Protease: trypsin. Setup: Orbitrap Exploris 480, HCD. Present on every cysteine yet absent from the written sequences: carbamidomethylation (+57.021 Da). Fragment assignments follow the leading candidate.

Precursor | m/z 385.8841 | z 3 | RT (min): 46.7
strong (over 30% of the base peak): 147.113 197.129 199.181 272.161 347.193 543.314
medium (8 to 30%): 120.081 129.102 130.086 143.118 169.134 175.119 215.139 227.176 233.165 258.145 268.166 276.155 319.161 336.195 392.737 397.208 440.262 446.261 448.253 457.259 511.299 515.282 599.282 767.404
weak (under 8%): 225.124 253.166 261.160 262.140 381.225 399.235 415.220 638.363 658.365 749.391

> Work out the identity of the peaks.
147.113 -> y1, 262.140 -> y2, 319.161 -> y3, 515.282 -> y5, 258.145 -> y5(2+), 336.195 -> y6(2+), 392.737 -> y7(2+), 457.259 -> y8(2+), 129.102 -> y1-H2O, 130.086 -> y1-NH3, 448.253 -> y8-H2O(2+), 225.124 -> b2-H2O, 215.139 -> a2, 381.225 -> int EIR-H2O, 399.235 -> int EIR

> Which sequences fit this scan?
{"ELEIRPVGDK": "99%"}

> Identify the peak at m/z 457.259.
At m/z 457.259 the ion is y8(2+), which denotes the last 8 residues (EIRPVGDK), charge 2+.

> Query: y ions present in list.
y1, y2, y3, y5, y6, y7 and y8.